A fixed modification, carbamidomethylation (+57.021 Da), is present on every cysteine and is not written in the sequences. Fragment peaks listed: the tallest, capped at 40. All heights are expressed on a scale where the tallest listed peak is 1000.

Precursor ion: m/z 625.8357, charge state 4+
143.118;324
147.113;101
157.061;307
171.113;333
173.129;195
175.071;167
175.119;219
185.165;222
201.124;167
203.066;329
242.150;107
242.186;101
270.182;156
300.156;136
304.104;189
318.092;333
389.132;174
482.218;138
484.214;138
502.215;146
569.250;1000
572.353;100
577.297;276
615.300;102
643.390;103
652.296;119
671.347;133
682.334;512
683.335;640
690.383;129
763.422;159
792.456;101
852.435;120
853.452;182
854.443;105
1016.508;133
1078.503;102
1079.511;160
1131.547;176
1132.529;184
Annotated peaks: y1 at 147.113; y6 at 671.347; y13²⁺ at 763.422; b2 at 171.113; b3 at 270.182; a2 at 143.118; a3 at 242.186
Peptide: VAVIQFSDDPRVEFLLNVHSSK, probability 0.60; other, probability 0.40

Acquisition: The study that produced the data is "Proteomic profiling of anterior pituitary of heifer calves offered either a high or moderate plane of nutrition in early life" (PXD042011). Sample source (organism): Bos taurus. Digestion protease: trypsin. Spectra from Q Exactive HF, fragmentation method HCD.